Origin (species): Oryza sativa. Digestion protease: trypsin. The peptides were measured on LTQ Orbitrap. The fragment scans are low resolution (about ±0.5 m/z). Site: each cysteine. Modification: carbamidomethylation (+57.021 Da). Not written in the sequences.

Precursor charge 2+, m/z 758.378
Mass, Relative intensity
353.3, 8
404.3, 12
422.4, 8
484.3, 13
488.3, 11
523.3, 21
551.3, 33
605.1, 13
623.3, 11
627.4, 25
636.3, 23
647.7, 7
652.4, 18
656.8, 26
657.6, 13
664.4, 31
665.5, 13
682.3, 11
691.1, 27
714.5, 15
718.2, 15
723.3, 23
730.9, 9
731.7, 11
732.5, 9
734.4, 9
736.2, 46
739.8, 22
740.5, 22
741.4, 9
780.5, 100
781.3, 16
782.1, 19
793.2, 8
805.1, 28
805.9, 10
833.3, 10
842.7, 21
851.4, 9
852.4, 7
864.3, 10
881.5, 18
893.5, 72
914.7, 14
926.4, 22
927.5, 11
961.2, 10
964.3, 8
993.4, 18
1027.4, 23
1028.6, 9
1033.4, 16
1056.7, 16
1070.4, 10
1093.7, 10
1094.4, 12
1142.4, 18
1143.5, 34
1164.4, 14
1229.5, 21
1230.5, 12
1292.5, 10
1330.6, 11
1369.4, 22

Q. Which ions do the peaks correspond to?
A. 422.4 -> y3 | 523.3 -> y4 | 652.4 -> y5 | 723.3 -> y6 | 780.5 -> y7 | 893.5 -> y8 | 1056.7 -> y9 | 1143.5 -> y10 | 636.3 -> y11++ | 623.3 -> b5 | 736.2 -> b6 | 793.2 -> b7 | 864.3 -> b8 | 993.4 -> b9 | 1094.4 -> b10 | 1369.4 -> b12 | 353.3 -> y6-H2O++ | 605.1 -> b5-H2O | 718.2 -> b6-H2O | 781.3 -> y7 isotope

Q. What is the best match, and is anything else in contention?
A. {"MLQSYLGAETFQK": "near certain"}

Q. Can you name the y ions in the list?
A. y3, y4, y5, y6, y7, y8, y9, y10 and y11.